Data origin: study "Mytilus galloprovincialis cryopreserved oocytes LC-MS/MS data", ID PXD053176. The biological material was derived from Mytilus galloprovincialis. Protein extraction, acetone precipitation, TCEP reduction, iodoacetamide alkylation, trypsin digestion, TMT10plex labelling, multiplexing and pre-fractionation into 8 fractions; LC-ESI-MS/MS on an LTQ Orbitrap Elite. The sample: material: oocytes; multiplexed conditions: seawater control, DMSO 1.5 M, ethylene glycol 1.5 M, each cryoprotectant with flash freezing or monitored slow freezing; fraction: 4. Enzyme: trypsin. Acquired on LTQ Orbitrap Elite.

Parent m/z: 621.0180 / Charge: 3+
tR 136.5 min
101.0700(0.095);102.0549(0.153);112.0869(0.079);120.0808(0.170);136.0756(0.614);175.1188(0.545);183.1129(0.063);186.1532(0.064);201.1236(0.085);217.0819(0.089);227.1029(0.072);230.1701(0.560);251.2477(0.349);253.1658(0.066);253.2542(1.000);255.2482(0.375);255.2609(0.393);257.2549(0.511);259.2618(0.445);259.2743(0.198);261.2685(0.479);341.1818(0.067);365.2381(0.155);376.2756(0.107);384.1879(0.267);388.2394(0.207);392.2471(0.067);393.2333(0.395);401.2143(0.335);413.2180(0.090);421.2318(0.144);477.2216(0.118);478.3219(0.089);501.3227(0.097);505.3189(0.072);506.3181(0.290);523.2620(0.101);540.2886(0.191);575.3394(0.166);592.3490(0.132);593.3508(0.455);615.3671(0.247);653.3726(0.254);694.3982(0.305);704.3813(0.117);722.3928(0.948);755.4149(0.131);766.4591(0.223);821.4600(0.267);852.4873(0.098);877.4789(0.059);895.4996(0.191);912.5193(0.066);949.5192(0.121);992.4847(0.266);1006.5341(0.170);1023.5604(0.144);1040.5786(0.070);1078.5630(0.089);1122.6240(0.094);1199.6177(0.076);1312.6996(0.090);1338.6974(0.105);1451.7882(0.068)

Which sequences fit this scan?
(tmt)-YLSEVQELIRPER
Confidence: 0.99
Other candidates: none in contention

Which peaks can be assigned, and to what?
175.1188,y1
401.2143,y3
392.2471,y6++
912.5193,y7
1040.5786,y8
393.2333,b1
506.3181,b2
593.3508,b3
722.3928,b4
821.4600,b5
949.5192,b6
1078.5630,b7
384.1879,y3-NH3
540.2886,y4-NH3
653.3726,y5-NH3
766.4591,y6-NH3
895.4996,y7-NH3
1023.5604,y8-NH3
1122.6240,y9-NH3
1338.6974,y11-NH3
1451.7882,y12-NH3
575.3394,b3-H2O
704.3813,b4-H2O
365.2381,a1
478.3219,a2
694.3982,a4
183.1129,int. LS-H2O
201.1236,int. LS
217.0819,int. SE
227.1029,int. PE
101.0700,imm(Q)
102.0549,imm(E)
112.0869,imm(R-NH3)
136.0756,imm(Y)
230.1701,tag ion